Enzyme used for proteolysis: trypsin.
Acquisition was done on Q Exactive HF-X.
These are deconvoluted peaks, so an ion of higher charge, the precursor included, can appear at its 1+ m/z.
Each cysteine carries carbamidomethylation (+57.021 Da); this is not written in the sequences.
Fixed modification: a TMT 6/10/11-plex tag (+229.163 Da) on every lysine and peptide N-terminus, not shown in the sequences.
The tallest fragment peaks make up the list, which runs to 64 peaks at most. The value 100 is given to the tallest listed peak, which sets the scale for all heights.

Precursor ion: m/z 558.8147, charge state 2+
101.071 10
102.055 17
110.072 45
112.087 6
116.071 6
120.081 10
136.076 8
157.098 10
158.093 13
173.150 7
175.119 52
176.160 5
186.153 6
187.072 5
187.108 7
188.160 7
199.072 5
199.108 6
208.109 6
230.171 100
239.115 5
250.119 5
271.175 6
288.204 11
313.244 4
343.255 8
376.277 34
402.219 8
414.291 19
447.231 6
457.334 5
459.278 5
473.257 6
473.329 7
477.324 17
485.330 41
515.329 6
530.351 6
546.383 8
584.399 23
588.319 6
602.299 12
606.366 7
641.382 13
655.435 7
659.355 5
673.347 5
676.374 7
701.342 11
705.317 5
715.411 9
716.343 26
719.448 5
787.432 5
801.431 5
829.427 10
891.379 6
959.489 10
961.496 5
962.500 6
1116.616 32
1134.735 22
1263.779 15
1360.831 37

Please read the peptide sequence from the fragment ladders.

The precursor's neutral mass is 1115.615 Da, given m/z 558.8147 and charge 2+.

Beginning at water plus a proton (19.018), read the y ions from the C-terminus:
y1 175.119: +156.101 = R
y2 288.204: +113.085 = L/I
y4 515.329: +227.125 = maybe A + R, or L/I + N, or Q + V; order not shown
y6 715.411: +200.082 = maybe A + E; order not shown
Gap from the last y ion to MH+: 401.21 = maybe D + G, after taking off the terminal +229.16; order not shown

We read the b series from the N-terminus, starting from a proton (1.007):
b2 402.219: +401.212 = maybe D + G, after taking off the terminal +229.16; order not shown
b3 473.257: +71.038 = A
b4 602.299: +129.042 = E
b5 716.343: +114.044 = N
b6 829.427: +113.084 = L/I
(MH+ - H2O) less the final b ion: 269.18 = maybe L/I + R; order not shown

From these steps alone: {401.212}AENLLR. Leu and Ile weigh the same, so both are written L.

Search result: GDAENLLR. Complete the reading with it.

401.212 = [+229.1629]-GD (calculated 401.211)
Peptide mass: 1115.614 Da (calculated).

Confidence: secure
What each peak is: 102.055 -> imm E, 112.087 -> imm R-NH3, 158.093 -> y(1)-NH3+, 175.119 -> y(1)+, 230.171 -> cleaved tag, 271.175 -> y(2)-NH3+, 288.204 -> y(2)+, 402.219 -> b(2)+, 473.257 -> b(3)+, 515.329 -> y(4)+, 602.299 -> b(4)+, 715.411 -> y(6)+, 716.343 -> b(5)+, 801.431 -> a(6)+, 829.427 -> b(6)+, 1116.616 -> prec+